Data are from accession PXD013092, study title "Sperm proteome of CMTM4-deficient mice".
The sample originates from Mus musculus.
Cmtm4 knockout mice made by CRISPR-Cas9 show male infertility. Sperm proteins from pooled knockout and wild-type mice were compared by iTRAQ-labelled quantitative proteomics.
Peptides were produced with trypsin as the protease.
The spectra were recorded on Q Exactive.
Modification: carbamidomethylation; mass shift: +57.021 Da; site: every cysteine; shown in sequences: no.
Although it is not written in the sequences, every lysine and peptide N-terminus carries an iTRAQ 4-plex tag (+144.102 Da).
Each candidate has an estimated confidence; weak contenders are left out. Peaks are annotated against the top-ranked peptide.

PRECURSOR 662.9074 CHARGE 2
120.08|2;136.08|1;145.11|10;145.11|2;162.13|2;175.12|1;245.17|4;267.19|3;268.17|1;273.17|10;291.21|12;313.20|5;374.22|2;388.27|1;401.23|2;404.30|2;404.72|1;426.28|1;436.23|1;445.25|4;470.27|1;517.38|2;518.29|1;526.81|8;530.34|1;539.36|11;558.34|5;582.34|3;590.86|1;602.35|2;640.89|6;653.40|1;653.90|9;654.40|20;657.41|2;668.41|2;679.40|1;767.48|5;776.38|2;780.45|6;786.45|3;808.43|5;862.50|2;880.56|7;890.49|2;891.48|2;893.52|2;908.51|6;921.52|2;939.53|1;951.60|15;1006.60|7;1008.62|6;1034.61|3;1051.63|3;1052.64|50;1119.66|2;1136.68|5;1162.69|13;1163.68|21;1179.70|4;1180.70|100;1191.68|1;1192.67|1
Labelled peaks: 120.08 F immonium | 145.11 tag ion | 245.17 a1 | 273.17 b1 | 291.21 y1 | 374.22 b2 | 404.30 y2 | 653.90 p-H2O(2+) | 654.40 p-NH3(2+) | 893.52 a7 | 921.52 b7 | 951.60 y7 | 1006.60 a8 | 1034.61 b8 | 1052.64 y8
Hits:
#1 QTFITSVIK | weak, 40%
#2 other | weak, 60%
Measured neutral mass: 1323.800 Da